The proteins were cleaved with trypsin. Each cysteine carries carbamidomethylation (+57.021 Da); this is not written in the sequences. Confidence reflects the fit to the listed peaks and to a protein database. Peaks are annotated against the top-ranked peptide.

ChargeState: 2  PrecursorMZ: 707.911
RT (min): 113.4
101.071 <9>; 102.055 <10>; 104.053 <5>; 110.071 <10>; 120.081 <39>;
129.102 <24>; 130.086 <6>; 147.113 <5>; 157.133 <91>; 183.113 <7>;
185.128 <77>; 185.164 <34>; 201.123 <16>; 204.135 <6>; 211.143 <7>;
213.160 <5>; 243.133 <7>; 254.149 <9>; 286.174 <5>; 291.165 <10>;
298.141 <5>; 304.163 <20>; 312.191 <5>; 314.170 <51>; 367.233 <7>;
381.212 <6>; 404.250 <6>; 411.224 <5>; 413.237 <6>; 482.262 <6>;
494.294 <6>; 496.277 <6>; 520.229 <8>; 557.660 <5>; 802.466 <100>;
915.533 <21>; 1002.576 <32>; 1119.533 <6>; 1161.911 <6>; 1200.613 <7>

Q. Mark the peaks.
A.
147.11: y1 +K
204.14: y2 +G
291.17: y3 +S
404.25: y4 +I
802.47: y8
1002.58: y10 +SI
185.13: b2 +AI
314.17: b3 +E
413.24: b4 +V
129.10: y1-H2O
130.09: y1-NH3
482.26: b5-H2O
157.13: a2
286.17: a3
183.11: internal-SI-H2O
201.12: internal-SI
211.14: internal-IP
243.13: internal-IE
312.19: internal-PLT
102.06: Imm-E

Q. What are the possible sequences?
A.
#1 AIEVSIPLTSISGK [0.99]